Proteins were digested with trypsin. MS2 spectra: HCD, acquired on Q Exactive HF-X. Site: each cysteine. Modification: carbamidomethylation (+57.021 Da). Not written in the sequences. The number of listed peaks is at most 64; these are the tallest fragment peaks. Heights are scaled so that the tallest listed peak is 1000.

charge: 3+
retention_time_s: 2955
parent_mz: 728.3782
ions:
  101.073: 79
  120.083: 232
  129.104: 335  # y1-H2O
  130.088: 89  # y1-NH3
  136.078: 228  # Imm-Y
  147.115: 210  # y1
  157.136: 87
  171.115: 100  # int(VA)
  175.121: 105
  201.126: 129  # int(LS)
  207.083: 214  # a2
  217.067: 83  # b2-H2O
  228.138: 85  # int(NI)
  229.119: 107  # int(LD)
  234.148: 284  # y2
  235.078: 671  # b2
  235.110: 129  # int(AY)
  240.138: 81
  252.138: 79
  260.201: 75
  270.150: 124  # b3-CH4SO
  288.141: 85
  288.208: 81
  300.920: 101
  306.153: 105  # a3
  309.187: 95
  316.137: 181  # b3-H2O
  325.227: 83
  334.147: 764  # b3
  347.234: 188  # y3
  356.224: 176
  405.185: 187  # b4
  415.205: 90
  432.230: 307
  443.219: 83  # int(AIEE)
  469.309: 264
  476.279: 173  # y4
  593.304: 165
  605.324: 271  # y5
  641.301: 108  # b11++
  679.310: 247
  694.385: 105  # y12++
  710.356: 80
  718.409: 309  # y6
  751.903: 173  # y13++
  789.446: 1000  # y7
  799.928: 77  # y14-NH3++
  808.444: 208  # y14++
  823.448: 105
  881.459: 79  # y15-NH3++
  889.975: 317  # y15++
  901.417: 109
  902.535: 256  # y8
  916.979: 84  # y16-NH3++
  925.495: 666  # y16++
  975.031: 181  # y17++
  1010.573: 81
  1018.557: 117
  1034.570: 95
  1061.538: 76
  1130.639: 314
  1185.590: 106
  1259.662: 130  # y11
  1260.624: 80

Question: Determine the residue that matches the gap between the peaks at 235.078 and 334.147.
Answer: gap=99.069; residue=valine (V); residue mass=99.068

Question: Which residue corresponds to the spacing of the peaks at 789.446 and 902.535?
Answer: The gap comes to 113.089. The residue that fits is leucine or isoleucine (L/I), residue mass 113.084.

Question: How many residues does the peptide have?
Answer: Length: 19 residues.

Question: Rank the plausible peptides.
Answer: M[+15.9949]SVAYLDKENNIAIEELSK, 0.99

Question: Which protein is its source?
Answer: Probable septum site-determining protein MinC (minC, A0A291KD65, Brochothrix thermosphacta), residues 195 to 213.

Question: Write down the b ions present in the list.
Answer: b2, b3, b4 and b11.

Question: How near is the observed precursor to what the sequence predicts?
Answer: Theory gives m/z 728.3682; the error is then +13.7 ppm.